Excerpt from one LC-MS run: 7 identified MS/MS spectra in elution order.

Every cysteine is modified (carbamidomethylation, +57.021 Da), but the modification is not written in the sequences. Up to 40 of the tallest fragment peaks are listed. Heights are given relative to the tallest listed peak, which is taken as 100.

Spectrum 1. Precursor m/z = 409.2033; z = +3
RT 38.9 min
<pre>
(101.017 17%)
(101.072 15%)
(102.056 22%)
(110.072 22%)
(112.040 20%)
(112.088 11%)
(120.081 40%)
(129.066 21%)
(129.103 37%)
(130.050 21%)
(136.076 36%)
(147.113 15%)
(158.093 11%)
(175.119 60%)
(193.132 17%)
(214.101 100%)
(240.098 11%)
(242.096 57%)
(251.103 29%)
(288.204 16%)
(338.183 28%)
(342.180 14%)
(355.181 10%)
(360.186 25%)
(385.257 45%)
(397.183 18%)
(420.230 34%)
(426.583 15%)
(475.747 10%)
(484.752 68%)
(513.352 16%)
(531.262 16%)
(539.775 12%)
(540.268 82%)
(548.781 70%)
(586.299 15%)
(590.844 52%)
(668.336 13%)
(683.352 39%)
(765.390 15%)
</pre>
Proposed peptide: (ac)-SQERPTFYR
Probability: 99%
Alternative assignments: none
Modifications: acetylation on the N-terminus
Theoretical neutral mass: 1224.5887 Da
Precursor mass error: -0.5 ppm
Matched intensity: 51%
Organism: Homo sapiens
Fragment annotation:
<pre>
(101.017 17%) ?
(101.072 15%) imm(Q)
(102.056 22%) a1
(110.072 22%) ?
(112.040 20%) ?
(112.088 11%) imm(R-NH3)
(120.081 40%) imm(F)
(129.066 21%) ?
(129.103 37%) ?
(130.050 21%) b1
(136.076 36%) imm(Y)
(147.113 15%) ?
(158.093 11%) y1-NH3
(175.119 60%) y1
(193.132 17%) ?
(214.101 100%) ?
(240.098 11%) b2-H2O
(242.096 57%) ?
(251.103 29%) ?
(288.204 16%) ?
(338.183 28%) y2
(342.180 14%) y5(2+)
(355.181 10%) ?
(360.186 25%) ?
(385.257 45%) ?
(397.183 18%) ?
(420.230 34%) y6(2+)
(426.583 15%) ?
(475.747 10%) y7-H2O(2+)
(484.752 68%) y7(2+)
(513.352 16%) ?
(531.262 16%) ?
(539.775 12%) y8-H2O(2+)
(540.268 82%) y8-NH3(2+)
(548.781 70%) y8(2+)
(586.299 15%) y4
(590.844 52%) ?
(668.336 13%) ?
(683.352 39%) y5
(765.390 15%) ?
</pre>

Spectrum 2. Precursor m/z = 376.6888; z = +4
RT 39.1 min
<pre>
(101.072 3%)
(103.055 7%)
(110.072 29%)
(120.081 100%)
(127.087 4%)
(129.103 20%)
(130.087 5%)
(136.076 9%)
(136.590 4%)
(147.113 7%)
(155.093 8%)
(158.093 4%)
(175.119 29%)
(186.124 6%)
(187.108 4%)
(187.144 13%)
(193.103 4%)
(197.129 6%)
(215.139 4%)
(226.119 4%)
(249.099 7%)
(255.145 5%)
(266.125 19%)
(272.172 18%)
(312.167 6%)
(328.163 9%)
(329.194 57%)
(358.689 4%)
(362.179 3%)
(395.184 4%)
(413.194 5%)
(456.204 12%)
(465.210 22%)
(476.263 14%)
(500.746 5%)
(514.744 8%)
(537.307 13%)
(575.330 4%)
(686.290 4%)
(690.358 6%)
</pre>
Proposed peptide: HQFGTDKDVFGPR
Probability: 99%
Alternative assignments: none
Modifications: none
Theoretical neutral mass: 1502.7266 Da
Precursor mass error: -0.4 ppm
Matched intensity: 73%
Organism: Homo sapiens
Fragment annotation:
<pre>
(101.072 3%) imm(Q)
(103.055 7%) ?
(110.072 29%) imm(H)
(120.081 100%) imm(F)
(127.087 4%) ?
(129.103 20%) ?
(130.087 5%) ?
(136.076 9%) ?
(136.590 4%) y2(2+)
(147.113 7%) ?
(155.093 8%) ?
(158.093 4%) y1-NH3
(175.119 29%) y1
(186.124 6%) ?
(187.108 4%) ?
(187.144 13%) ?
(193.103 4%) ?
(197.129 6%) ?
(215.139 4%) ?
(226.119 4%) ?
(249.099 7%) b2-NH3
(255.145 5%) y2-NH3
(266.125 19%) b2
(272.172 18%) y2
(312.167 6%) y3-NH3
(328.163 9%) ?
(329.194 57%) y3
(358.689 4%) ?
(362.179 3%) ?
(395.184 4%) b3-H2O
(413.194 5%) b3
(456.204 12%) b8-H2O(2+)
(465.210 22%) b8(2+)
(476.263 14%) y4
(500.746 5%) ?
(514.744 8%) b9(2+)
(537.307 13%) ?
(575.330 4%) y5
(686.290 4%) b6
(690.358 6%) y6
</pre>

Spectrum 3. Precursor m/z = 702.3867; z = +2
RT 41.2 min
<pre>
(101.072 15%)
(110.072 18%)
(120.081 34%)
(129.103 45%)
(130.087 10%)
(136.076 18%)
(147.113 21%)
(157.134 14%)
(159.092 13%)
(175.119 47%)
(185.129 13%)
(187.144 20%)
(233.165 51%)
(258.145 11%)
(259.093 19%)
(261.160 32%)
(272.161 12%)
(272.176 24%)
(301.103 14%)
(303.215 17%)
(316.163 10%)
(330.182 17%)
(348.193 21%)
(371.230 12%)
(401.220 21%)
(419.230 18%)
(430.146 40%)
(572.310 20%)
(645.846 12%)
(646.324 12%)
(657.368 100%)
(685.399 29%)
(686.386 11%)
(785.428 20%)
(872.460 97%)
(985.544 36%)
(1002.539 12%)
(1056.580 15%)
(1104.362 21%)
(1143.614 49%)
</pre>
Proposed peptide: LFSALSQPAGEKR
Probability: 99%
Alternative assignments: none
Modifications: none
Theoretical neutral mass: 1402.7569 Da
Precursor mass error: +1.4 ppm
Matched intensity: 66%
Organism: Homo sapiens
Fragment annotation:
<pre>
(101.072 15%) imm(Q)
(110.072 18%) ?
(120.081 34%) imm(F)
(129.103 45%) ?
(130.087 10%) ?
(136.076 18%) ?
(147.113 21%) ?
(157.134 14%) internal-AL-CO
(159.092 13%) ?
(175.119 47%) y1
(185.129 13%) internal-AL
(187.144 20%) ?
(233.165 51%) a2
(258.145 11%) internal-EK
(259.093 19%) ?
(261.160 32%) b2
(272.161 12%) internal-SAL
(272.176 24%) ?
(301.103 14%) ?
(303.215 17%) y2
(316.163 10%) ?
(330.182 17%) b3-H2O
(348.193 21%) b3
(371.230 12%) ?
(401.220 21%) b4-H2O
(419.230 18%) b4
(430.146 40%) ?
(572.310 20%) y11(2+)
(645.846 12%) y12(2+)
(646.324 12%) ?
(657.368 100%) y6
(685.399 29%) ?
(686.386 11%) ?
(785.428 20%) y7
(872.460 97%) y8
(985.544 36%) y9
(1002.539 12%) ?
(1056.580 15%) y10
(1104.362 21%) ?
(1143.614 49%) y11
</pre>

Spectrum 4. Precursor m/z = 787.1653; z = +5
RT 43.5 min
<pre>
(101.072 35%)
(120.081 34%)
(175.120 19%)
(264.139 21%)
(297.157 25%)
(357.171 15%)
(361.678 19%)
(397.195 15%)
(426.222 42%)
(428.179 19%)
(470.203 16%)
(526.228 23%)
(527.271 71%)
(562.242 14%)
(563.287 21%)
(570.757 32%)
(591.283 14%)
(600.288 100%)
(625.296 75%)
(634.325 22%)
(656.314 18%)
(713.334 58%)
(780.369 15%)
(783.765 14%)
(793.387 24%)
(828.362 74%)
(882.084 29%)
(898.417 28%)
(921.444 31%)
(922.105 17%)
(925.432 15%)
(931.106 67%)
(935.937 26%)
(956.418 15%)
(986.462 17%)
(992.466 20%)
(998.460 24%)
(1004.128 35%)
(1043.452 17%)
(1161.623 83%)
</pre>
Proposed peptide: VPGGGEQPAQPNGWQYHSPSRPGSTAFPSQDGETGGHR selected as M+1
Probability: 90%
Alternative assignments: none
Modifications: none
Theoretical neutral mass: 3929.7854 Da
Matched intensity: 66%
Organism: Homo sapiens
Fragment annotation:
<pre>
(101.072 35%) imm(Q)
(120.081 34%) imm(F)
(175.120 19%) y1
(264.139 21%) y5(2+)
(297.157 25%) internal-QPA
(357.171 15%) y7(2+)
(361.678 19%) ?
(397.195 15%) ?
(426.222 42%) y4
(428.179 19%) internal-PSQD
(470.203 16%) y9-NH3(2+)
(526.228 23%) internal-PGGGEQ
(527.271 71%) y5
(562.242 14%) y11-NH3(2+)
(563.287 21%) ?
(570.757 32%) y11(2+)
(591.283 14%) ?
(600.288 100%) ?
(625.296 75%) b7
(634.325 22%) ?
(656.314 18%) y6
(713.334 58%) y7
(780.369 15%) ?
(783.765 14%) ?
(793.387 24%) b9
(828.362 74%) y8
(882.084 29%) b26(3+)
(898.417 28%) ?
(921.444 31%) b10
(922.105 17%) ?
(925.432 15%) ?
(931.106 67%) b27(3+)
(935.937 26%) ?
(956.418 15%) y9
(986.462 17%) ?
(992.466 20%) b29(3+)
(998.460 24%) ?
(1004.128 35%) y28(3+)
(1043.452 17%) y10
(1161.623 83%) ?
</pre>

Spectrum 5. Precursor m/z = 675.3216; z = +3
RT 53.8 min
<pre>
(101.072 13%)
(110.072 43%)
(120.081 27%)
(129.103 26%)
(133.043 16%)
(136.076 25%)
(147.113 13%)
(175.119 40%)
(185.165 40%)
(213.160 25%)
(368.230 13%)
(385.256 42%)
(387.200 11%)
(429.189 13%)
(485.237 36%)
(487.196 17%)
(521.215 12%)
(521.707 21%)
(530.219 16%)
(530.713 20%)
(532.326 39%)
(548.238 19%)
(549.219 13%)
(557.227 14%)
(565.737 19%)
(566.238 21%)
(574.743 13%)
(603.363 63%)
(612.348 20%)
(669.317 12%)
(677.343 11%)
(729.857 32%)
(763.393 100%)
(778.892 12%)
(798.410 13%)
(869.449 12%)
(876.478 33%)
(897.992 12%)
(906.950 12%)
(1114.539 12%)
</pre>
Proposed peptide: QYHHPPDDSALCAFPIR
Probability: 99%
Alternative assignments: none
Modifications: only the fixed ones
Theoretical neutral mass: 2022.9370 Da
Precursor mass error: +2.9 ppm
Matched intensity: 68%
Organism: Homo sapiens
Fragment annotation:
<pre>
(101.072 13%) a1
(110.072 43%) imm(H)
(120.081 27%) imm(F)
(129.103 26%) ?
(133.043 16%) imm(C(cam))
(136.076 25%) imm(Y)
(147.113 13%) ?
(175.119 40%) y1
(185.165 40%) ?
(213.160 25%) ?
(368.230 13%) y3-NH3
(385.256 42%) y3
(387.200 11%) ?
(429.189 13%) b3
(485.237 36%) ?
(487.196 17%) b8-NH3(2+)
(521.215 12%) ?
(521.707 21%) ?
(530.219 16%) b9-H2O(2+)
(530.713 20%) b9-NH3(2+)
(532.326 39%) y4
(548.238 19%) b4-H2O
(549.219 13%) b4-NH3
(557.227 14%) ?
(565.737 19%) b10-H2O(2+)
(566.238 21%) b10-H2O(2+) iso1
(574.743 13%) b10(2+)
(603.363 63%) y5
(612.348 20%) ?
(669.317 12%) parent-H2O(3+)
(677.343 11%) ?
(729.857 32%) y13(2+)
(763.393 100%) y6
(778.892 12%) ?
(798.410 13%) ?
(869.449 12%) ?
(876.478 33%) y7
(897.992 12%) ?
(906.950 12%) ?
(1114.539 12%) ?
</pre>

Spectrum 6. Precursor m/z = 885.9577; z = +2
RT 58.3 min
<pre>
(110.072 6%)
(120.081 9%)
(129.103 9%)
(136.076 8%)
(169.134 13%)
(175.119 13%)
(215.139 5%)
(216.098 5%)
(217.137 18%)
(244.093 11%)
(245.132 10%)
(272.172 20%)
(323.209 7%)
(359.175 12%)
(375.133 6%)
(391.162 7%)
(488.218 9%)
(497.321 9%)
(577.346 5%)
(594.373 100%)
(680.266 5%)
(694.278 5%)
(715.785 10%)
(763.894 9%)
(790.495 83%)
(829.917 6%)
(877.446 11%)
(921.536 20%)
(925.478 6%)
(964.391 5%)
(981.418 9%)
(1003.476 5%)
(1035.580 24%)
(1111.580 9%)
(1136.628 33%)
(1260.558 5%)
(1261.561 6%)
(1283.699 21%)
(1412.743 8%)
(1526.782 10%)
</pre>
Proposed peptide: LMNEFTNMPVPPKPR
Probability: 99%
Alternative assignments: none
Modifications: none
Theoretical neutral mass: 1769.8957 Da
Precursor mass error: +2.9 ppm
Matched intensity: 83%
Organism: Homo sapiens
Fragment annotation:
<pre>
(110.072 6%) ?
(120.081 9%) imm(F)
(129.103 9%) ?
(136.076 8%) ?
(169.134 13%) ?
(175.119 13%) y1
(215.139 5%) ?
(216.098 5%) internal-TN
(217.137 18%) a2
(244.093 11%) internal-NE
(245.132 10%) b2
(272.172 20%) y2
(323.209 7%) internal-PPK
(359.175 12%) b3
(375.133 6%) internal-MNE
(391.162 7%) internal-NEF
(488.218 9%) b4
(497.321 9%) y4
(577.346 5%) y5-NH3
(594.373 100%) y5
(680.266 5%) ?
(694.278 5%) ?
(715.785 10%) ?
(763.894 9%) y13(2+)
(790.495 83%) y7
(829.917 6%) ?
(877.446 11%) parent-NH3(2+)
(921.536 20%) y8
(925.478 6%) ?
(964.391 5%) b8-NH3
(981.418 9%) b8
(1003.476 5%) ?
(1035.580 24%) y9
(1111.580 9%) ?
(1136.628 33%) y10
(1260.558 5%) ?
(1261.561 6%) ?
(1283.699 21%) y11
(1412.743 8%) y12
(1526.782 10%) y13
</pre>

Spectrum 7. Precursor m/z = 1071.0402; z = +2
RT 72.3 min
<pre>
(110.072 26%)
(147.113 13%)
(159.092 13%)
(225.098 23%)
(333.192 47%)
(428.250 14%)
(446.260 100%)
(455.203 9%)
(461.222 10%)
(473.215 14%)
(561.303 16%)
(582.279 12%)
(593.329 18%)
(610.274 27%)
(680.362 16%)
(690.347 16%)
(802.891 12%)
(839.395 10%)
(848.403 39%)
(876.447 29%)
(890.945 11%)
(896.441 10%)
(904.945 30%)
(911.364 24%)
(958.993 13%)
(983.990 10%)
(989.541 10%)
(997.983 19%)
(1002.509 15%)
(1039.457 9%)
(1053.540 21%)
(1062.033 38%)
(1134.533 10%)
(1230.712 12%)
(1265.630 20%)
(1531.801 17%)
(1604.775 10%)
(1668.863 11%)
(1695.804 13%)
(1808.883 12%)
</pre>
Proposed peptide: HSTFHGEDKLISVEDLWK
Probability: 99%
Alternative assignments: none
Modifications: none
Theoretical neutral mass: 2140.0589 Da
Precursor mass error: +3.2 ppm
Matched intensity: 69%
Organism: Homo sapiens
Fragment annotation:
<pre>
(110.072 26%) imm(H)
(147.113 13%) y1
(159.092 13%) imm(W)
(225.098 23%) b2
(333.192 47%) y2
(428.250 14%) ?
(446.260 100%) ?
(455.203 9%) b4-H2O
(461.222 10%) ?
(473.215 14%) b4
(561.303 16%) y4
(582.279 12%) a5
(593.329 18%) ?
(610.274 27%) b5
(680.362 16%) ?
(690.347 16%) y5
(802.891 12%) ?
(839.395 10%) b15-H2O(2+)
(848.403 39%) b15(2+)
(876.447 29%) y7
(890.945 11%) ?
(896.441 10%) ?
(904.945 30%) b16(2+)
(911.364 24%) b8
(958.993 13%) y16(2+)
(983.990 10%) ?
(989.541 10%) ?
(997.983 19%) b17(2+)
(1002.509 15%) y17(2+)
(1039.457 9%) b9
(1053.540 21%) ?
(1062.033 38%) parent-H2O(2+)
(1134.533 10%) b10-H2O
(1230.712 12%) y10
(1265.630 20%) b11
(1531.801 17%) y13
(1604.775 10%) ?
(1668.863 11%) y14
(1695.804 13%) b15
(1808.883 12%) b16
</pre>

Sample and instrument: The sample comes from Homo sapiens. Sample conditions: material: bladder tissue; method: LC-MS/MS, Q Exactive HF. Digestion of the proteins employed trypsin. The data were collected using HCD fragmentation.